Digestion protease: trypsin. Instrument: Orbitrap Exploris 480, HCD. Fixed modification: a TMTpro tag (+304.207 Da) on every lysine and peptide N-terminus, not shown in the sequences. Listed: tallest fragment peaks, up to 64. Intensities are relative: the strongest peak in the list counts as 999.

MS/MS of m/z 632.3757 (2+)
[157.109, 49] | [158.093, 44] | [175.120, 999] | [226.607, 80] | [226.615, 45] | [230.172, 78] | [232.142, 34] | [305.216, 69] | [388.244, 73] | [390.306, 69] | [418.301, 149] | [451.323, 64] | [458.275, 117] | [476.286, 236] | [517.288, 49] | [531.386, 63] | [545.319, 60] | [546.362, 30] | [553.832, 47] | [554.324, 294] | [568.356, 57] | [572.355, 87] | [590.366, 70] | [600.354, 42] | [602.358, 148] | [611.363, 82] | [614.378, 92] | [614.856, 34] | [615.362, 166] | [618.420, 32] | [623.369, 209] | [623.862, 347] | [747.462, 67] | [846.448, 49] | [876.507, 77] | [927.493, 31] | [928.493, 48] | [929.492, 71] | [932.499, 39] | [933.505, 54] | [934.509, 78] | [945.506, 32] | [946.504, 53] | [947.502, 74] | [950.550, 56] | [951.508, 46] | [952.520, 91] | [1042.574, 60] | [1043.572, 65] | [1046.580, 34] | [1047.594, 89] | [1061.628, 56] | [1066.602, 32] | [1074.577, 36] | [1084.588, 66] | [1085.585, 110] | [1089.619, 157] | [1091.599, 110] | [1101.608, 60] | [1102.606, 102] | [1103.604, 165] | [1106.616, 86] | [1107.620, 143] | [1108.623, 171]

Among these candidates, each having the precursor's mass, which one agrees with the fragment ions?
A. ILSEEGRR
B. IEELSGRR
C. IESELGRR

Choose A, ILSEEGRR. Matched fragment ions of the b and y series: 10 for A, 8 for B and 8 for C.

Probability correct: 99%
What each peak is: y1-H2O 157.109, y1-NH3 158.093, y1 175.120, tag ion 305.216, y3 388.244, a1 390.306, b1 418.301, y4 517.288, b2 531.386, b7^2 545.319, b3 618.420, prec-H2O^2 623.369, prec-NH3^2 623.862, b4 747.462, y7 846.448, b5 876.507